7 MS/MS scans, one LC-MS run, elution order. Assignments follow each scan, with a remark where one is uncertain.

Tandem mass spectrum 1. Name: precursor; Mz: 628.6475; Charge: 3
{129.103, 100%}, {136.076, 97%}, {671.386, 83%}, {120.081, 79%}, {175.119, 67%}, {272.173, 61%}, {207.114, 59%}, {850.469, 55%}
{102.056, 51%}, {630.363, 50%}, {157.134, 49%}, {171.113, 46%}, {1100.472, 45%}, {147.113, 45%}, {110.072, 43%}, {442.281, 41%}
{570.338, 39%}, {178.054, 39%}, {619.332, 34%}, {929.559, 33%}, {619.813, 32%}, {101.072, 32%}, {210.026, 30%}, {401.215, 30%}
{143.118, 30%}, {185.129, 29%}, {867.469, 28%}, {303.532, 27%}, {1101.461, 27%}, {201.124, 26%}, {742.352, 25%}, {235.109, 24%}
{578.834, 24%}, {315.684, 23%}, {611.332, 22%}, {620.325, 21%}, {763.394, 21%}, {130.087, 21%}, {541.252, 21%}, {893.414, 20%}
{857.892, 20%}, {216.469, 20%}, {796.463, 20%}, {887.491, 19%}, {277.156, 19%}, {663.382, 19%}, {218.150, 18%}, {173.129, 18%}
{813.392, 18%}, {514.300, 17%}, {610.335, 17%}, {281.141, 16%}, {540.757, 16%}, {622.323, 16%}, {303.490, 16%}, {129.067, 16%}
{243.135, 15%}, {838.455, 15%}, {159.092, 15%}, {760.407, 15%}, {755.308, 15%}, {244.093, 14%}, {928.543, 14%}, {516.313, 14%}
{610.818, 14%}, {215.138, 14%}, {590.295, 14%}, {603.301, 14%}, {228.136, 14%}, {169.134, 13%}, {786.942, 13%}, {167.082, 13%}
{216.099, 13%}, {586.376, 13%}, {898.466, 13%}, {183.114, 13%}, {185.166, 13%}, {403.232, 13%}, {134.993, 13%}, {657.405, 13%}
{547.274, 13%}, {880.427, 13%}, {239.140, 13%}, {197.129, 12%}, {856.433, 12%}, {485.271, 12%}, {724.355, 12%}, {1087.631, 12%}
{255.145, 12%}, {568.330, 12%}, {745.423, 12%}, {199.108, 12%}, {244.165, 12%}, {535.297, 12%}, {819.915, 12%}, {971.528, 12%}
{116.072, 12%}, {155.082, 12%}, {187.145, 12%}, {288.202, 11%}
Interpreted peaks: none made
Assignment: unassigned

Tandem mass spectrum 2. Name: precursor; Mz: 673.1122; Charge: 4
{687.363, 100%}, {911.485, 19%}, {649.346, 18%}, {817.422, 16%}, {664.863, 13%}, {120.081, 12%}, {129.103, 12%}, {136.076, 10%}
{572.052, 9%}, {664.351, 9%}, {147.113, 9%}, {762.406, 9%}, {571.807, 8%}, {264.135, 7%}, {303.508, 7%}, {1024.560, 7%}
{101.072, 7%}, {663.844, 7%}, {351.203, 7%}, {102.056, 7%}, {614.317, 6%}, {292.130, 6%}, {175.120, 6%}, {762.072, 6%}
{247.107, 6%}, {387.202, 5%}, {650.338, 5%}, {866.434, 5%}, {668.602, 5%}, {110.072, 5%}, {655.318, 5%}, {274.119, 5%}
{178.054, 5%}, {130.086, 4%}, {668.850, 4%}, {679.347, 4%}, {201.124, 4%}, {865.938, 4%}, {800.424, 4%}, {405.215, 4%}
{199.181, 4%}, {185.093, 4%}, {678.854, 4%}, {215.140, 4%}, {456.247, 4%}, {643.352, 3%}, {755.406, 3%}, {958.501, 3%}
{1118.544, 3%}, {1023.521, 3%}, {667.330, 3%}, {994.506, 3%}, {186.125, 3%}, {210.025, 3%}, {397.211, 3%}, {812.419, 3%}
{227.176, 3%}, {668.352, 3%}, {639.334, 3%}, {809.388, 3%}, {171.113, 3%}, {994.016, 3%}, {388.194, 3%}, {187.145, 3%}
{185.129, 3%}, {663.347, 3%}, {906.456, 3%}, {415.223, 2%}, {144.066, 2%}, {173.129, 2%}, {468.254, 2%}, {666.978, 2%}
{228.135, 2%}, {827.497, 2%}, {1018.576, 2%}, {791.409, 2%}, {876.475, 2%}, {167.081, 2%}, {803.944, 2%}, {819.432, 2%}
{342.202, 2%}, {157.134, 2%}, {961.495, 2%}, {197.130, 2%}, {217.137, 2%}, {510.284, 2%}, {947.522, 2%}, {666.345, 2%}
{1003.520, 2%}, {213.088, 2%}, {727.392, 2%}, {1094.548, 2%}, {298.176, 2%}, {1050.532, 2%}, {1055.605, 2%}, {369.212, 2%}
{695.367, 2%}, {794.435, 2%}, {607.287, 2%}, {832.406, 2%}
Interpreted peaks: 687.36 -> y12++, 649.35 -> b12-H2O++, 120.08 -> imm. F, 129.10 -> y1-H2O, 136.08 -> imm. Y, 572.05 -> y21++++ iso1, 147.11 -> y1, 762.41 -> y21+++ iso1, 571.81 -> y21++++, 264.14 -> a2, 101.07 -> a1, 351.20 -> y3, 102.06 -> imm. E, 292.13 -> b2, 762.07 -> y21+++, 387.20 -> b3-H2O, 866.43 -> y15++ iso1, 668.60 -> prec-NH3++++, 274.12 -> b2-H2O, 130.09 -> y1-NH3, 668.85 -> prec-NH3++++ iso1, 679.35 -> y6, 201.12 -> int SI, 865.94 -> y15++, 405.22 -> b3, 185.09 -> int PS, 678.85 -> y12-NH3++, 755.41 -> b7-H2O, 958.50 -> y17++, 186.13 -> int GK, 668.35 -> prec-H2O++++, 639.33 -> y17+++, 809.39 -> y14++, 994.02 -> y18++, 185.13 -> int IA, 173.13 -> int SI-CO, 468.25 -> int DPRV, 228.14 -> int VQ, 167.08 -> int PS-H2O, 157.13 -> int IA-CO, 213.09 -> int DP, 298.18 -> int LPS, 369.21 -> int PSIA
Assignment: QYLPSIAGKLEDPRVDVQVNDGFK picked at isotope +1, 0.90
Modifications: none; Calculated monoisotopic mass: 2687.3919 Da; Share of listed intensity explained: 59%; Bonds covered: 10 of 23

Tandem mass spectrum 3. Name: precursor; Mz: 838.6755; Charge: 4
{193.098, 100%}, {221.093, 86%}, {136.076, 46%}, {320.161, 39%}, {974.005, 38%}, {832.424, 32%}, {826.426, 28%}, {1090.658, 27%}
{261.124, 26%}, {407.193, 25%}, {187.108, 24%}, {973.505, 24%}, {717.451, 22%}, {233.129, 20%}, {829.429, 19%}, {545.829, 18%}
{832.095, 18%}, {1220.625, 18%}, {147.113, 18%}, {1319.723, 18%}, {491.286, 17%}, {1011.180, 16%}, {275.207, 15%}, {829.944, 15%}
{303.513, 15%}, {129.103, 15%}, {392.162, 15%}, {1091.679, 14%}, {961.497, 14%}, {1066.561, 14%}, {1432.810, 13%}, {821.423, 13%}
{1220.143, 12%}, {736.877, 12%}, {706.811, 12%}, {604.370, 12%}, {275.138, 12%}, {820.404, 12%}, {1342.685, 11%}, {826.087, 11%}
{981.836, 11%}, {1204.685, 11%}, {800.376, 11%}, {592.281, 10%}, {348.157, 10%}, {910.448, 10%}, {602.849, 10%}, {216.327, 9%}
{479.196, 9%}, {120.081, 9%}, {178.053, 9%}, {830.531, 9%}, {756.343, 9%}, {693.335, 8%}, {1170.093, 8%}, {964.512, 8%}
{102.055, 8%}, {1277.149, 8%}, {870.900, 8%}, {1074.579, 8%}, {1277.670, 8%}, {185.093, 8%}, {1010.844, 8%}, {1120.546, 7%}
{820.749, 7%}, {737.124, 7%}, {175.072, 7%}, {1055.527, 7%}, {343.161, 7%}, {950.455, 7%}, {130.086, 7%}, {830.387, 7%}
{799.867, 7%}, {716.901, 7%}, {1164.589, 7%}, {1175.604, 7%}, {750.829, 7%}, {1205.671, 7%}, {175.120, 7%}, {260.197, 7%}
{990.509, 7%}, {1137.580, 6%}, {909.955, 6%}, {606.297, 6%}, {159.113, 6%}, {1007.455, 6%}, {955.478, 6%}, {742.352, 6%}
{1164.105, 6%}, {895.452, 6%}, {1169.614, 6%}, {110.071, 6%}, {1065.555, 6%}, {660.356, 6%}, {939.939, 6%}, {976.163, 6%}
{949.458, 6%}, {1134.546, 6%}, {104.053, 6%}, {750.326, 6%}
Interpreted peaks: 193.10 -> a2, 221.09 -> b2, 136.08 -> imm. Y, 320.16 -> b3, 1090.66 -> y9, 261.12 -> int PY, 407.19 -> b4, 187.11 -> y3-NH3++, 717.45 -> y6, 233.13 -> int PY-CO, 545.83 -> y9++, 147.11 -> y1, 1319.72 -> y11, 491.29 -> y4, 1011.18 -> y26+++ iso1, 275.21 -> y2, 129.10 -> y1-H2O, 392.16 -> int PYM, 1432.81 -> y12, 1220.14 -> y21++, 604.37 -> y5, 981.84 -> y25+++, 1204.69 -> y10, 348.16 -> int SPY, 602.85 -> y10++, 479.20 -> int SPYM, 830.53 -> y7, 102.06 -> imm. E, 185.09 -> int SP, 1010.84 -> y26+++, 343.16 -> int LDN, 130.09 -> y1-NH3, 716.90 -> y12++, 606.30 -> int PYMIT, 1007.46 -> b18-NH3++, 1169.61 -> y20++, 660.36 -> y11++, 104.05 -> imm. M
Assignment: GYVSPYMITDTDKM[Oxidation]EAVLDNPYILITDKK picked at isotope +2, 0.80 or GYVSPYM[Oxidation]ITDTDKMEAVLDNPYILITDKK picked at isotope +2, 0.15
These differ only in where the modification sits.

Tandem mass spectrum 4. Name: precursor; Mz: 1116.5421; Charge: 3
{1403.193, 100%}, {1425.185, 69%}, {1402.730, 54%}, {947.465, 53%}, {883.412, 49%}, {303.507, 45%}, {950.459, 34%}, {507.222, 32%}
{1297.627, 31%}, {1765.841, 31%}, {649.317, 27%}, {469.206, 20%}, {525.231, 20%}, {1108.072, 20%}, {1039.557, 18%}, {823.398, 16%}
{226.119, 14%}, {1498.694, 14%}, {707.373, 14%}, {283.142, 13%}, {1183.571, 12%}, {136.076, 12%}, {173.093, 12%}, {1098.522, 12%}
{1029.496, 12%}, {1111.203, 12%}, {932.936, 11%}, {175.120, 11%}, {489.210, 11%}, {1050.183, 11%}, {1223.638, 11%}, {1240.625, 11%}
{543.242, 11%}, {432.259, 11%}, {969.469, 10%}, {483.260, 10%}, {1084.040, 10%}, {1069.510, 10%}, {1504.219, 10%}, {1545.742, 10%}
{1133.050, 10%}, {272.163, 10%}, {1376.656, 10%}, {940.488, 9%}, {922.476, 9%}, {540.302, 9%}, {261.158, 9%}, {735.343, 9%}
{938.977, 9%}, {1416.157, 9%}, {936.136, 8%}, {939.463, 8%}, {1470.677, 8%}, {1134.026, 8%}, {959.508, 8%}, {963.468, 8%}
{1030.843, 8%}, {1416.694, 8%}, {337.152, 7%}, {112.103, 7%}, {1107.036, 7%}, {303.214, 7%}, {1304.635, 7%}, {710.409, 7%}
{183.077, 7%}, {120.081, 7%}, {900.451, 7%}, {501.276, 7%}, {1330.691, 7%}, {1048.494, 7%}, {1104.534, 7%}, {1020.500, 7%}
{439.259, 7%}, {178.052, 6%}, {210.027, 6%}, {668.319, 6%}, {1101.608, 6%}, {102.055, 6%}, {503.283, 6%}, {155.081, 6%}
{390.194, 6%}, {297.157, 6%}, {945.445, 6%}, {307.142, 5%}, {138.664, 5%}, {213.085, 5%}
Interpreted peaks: 883.41 -> y15++, 1297.63 -> y10, 1765.84 -> y15, 649.32 -> y10++, 469.21 -> int PQAGD, 525.23 -> b6-H2O, 823.40 -> y6, 226.12 -> int AGP, 1183.57 -> y21++, 173.09 -> a2, 543.24 -> b6, 432.26 -> y3, 1133.05 -> y20++, 272.16 -> int ITG, 540.30 -> int PVEIT, 735.34 -> y12++, 337.15 -> b4-H2O, 303.21 -> y2, 1304.64 -> y23++, 183.08 -> b2-H2O, 120.08 -> imm. F, 1104.53 -> y19++, 439.26 -> int PVEI, 102.06 -> a1, 297.16 -> int PQA
Assignment: EAGPSTPVEITGLTEVPQAGDPFMVFEDERK picked at isotope +1, 0.90
Modifications: none; Calculated monoisotopic mass: 3345.6075 Da; Share of listed intensity explained: 29%; Bonds covered: 11 of 30

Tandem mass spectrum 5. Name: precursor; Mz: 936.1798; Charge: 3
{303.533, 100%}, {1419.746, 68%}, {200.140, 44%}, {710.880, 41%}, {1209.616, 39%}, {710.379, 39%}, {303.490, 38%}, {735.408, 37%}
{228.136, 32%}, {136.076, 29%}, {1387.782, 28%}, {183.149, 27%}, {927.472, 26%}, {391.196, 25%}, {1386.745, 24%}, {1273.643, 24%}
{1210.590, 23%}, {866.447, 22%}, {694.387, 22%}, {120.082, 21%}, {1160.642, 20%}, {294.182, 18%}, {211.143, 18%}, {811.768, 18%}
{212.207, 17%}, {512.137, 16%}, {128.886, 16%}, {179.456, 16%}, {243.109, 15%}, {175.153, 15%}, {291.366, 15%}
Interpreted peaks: 1419.75 -> y12, 200.14 -> a2, 710.88 -> y12++ iso1, 1209.62 -> y10, 710.38 -> y12++, 735.41 -> y6, 228.14 -> b2, 136.08 -> imm. Y, 183.15 -> int LP-CO, 391.20 -> b3, 1386.75 -> b13, 866.45 -> y7, 120.08 -> imm. F, 294.18 -> y2, 211.14 -> int LP
Assignment: NLYVDLGKVEAALPLTELMPTDKFK picked at isotope +1, 0.60 or NLYVDLGKVEAALPITELMPTDKFK picked at isotope +1, 0.25
I/L variants: identical fragment masses.

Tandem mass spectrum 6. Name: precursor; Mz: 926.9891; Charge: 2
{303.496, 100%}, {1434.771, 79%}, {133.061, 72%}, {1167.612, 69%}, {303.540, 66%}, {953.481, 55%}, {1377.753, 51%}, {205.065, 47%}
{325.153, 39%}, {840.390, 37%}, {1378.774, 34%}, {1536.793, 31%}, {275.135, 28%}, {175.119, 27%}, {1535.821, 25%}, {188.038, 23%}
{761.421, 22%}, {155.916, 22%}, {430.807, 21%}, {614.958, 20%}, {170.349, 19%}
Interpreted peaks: 1434.77 -> y12, 1167.61 -> y9, 953.48 -> y7, 1377.75 -> y11, 205.07 -> b2, 840.39 -> y6, 175.12 -> y1, 1535.82 -> y13
Assignment: GM[Oxidation]LTGPITILNW[Dioxidation]SFVR, 0.85
Modifications: oxidation on M2 and dioxidation on W12; Calculated monoisotopic mass: 1851.9553 Da; Share of listed intensity explained: 44%; Bonds covered: 8 of 15

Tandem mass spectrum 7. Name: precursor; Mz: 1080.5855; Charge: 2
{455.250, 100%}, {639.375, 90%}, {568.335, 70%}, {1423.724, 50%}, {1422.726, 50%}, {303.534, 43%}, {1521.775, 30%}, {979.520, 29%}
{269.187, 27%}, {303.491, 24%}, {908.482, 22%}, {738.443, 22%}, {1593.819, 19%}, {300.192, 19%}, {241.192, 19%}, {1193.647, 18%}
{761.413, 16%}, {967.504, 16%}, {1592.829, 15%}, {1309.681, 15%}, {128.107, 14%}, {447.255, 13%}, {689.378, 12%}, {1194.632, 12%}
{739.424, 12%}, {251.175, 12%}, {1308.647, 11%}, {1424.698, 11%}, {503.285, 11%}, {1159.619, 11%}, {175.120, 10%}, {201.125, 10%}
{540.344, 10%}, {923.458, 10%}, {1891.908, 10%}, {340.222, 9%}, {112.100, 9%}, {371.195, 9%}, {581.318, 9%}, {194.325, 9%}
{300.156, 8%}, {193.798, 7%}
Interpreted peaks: 455.25 -> b4, 639.38 -> b6, 568.34 -> b5, 1423.72 -> y14 iso1, 1422.73 -> y14, 1521.78 -> y15, 979.52 -> y10, 269.19 -> b2, 908.48 -> y9, 738.44 -> b7, 1593.82 -> y16 iso1, 241.19 -> a2, 1193.65 -> y12, 761.41 -> y8, 967.50 -> b9, 1592.83 -> y16, 128.11 -> a1, 447.26 -> y5, 251.18 -> b2-H2O, 201.13 -> y2-NH3, 340.22 -> b3, 371.20 -> int ADLA, 300.16 -> int LAD
Assignment: [Acetyl]-ILADLAVNDITAFNSLAGTAK, 0.90
Modifications: acetylation on the N-terminus; Calculated monoisotopic mass: 2159.1474 Da; Share of listed intensity explained: 72%; Bonds covered: 11 of 20

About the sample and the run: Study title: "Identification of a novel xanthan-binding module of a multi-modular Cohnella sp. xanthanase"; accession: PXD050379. Sample: Cohnella sp. Recorded for this sample: strain: 56 VKM B-36720; genome: JAZDQE000000000; material: culture supernatant (secretome); extract: in-gel tryptic digest. Digest: trypsin. The measurements used Q Exactive HF as the mass spectrometer and HCD for fragmentation.